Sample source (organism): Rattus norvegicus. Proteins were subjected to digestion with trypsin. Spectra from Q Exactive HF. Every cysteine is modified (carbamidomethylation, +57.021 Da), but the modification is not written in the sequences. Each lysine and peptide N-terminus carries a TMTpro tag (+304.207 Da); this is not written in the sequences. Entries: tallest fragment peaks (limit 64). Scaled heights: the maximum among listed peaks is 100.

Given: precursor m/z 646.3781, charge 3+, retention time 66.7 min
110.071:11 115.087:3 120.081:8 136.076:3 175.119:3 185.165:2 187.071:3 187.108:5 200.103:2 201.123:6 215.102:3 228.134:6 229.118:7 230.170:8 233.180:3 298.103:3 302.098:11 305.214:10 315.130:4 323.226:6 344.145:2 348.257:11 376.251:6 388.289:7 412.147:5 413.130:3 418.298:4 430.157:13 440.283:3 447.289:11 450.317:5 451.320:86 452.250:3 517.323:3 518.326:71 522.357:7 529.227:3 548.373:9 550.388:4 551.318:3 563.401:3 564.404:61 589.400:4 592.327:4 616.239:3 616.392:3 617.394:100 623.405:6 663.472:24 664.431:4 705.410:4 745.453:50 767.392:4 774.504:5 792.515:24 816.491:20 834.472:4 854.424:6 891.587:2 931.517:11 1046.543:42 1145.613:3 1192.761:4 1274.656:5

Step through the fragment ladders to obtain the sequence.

For the precursor at m/z 646.3781 in charge state 3+, the neutral mass is 1936.112 Da.

Stepping through the y ions from the C-terminus, beginning from water plus a proton (19.018):
y1 451.320: +432.302 = K(+304.21)
y2 564.404: +113.084 = L/I
y3 663.472: +99.068 = V
y4 792.515: +129.043 = E
y5 891.587: +99.072 = V
MH+ exceeds the last y ion by 1045.53, corresponding to a gap (residues unknown)

b ladder, starting at 1.007 for a proton, read from the N-terminus:
b1 376.251: +375.244 = A with the terminal +304.21
b2 447.289: +71.038 = A
b3 518.326: +71.037 = A
b4 617.394: +99.068 = V
b5 745.453: +128.059 = Q
b6 816.491: +71.038 = A
b7 931.517: +115.026 = D
b8 1046.543: +115.026 = D
b9 1145.613: +99.070 = V
b10 1274.656: +129.043 = E
What remains between the final b ion and the whole peptide (MH+, less water)? 644.45 = a gap (residues unknown)

Match: AAAVQADDVEVLK, calculated mass 1936.113 Da. Note that the steps do not separate L from I.

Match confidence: high
What each peak is: [(617.39, "b4"), (451.32, "y1"), (518.33, "b3"), (564.40, "y2"), (745.45, "b5"), (1046.54, "b8"), (792.52, "y4"), (663.47, "y3"), (816.49, "b6"), (430.16, "int. QADD"), (447.29, "b2"), (302.10, "int. ADD"), (931.52, "b7"), (348.26, "a1"), (305.21, "tag ion"), (229.12, "int. VE"), (376.25, "b1"), (201.12, "int. VE-CO"), (228.13, "int. VQ"), (187.11, "int. DV-CO"), (774.50, "y4-H2O"), (1274.66, "b10"), (315.13, "int. QAD"), (589.40, "a4"), (1145.61, "b9"), (187.07, "int. AD"), (215.10, "int. DV"), (344.15, "int. DVE"), (891.59, "y5"), (200.10, "int. QA")]